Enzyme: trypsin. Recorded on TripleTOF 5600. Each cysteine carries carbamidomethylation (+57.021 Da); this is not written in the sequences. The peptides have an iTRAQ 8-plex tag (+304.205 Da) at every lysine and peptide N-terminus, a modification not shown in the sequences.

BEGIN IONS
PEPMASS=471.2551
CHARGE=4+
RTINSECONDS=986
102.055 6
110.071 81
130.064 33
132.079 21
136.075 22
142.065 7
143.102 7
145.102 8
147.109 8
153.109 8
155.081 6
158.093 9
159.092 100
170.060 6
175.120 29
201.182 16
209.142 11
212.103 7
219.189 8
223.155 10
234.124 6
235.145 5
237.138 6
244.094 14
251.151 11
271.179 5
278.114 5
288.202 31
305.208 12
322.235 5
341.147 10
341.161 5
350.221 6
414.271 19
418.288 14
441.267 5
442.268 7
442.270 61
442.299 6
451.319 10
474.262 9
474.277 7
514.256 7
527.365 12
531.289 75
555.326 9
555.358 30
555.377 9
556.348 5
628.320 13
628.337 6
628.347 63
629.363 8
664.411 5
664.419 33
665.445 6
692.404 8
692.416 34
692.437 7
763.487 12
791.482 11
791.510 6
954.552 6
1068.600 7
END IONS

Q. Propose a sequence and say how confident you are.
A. HLHVYNWPGGELR - confident

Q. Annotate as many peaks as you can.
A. y1 175.12 | y2 288.20 | y4 474.26 | y5 531.29 | y6 628.34 | b1 442.27 | b2 555.36 | b3 692.42 | b4 791.48 | b5 954.55 | b6 1068.60 | y1-17 158.09 | y2-17 271.18 | y5-17 514.26 | a1 414.27 | a2 527.37 | a3 664.42 | a4 763.49 | PG internal 155.08 | PGG internal 212.10 | LH-28 internal 223.16 | GGE internal 244.09 | LH internal 251.15 | YN internal 278.11 | PGGE internal 341.15 | WPG internal 341.16 | LHV internal 350.22 | immonium E 102.06 | immonium H 110.07 | immonium Y 136.08 | immonium W 159.09

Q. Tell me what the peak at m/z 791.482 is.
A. The signal at m/z 791.482 is annotated b4: the first 4 residues (HLHV), charge 1+.

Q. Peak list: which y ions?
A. y1, y2, y4, y5 and y6.

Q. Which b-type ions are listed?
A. b1, b2, b3, b4, b5 and b6.

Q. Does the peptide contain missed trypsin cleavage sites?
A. Count: 0.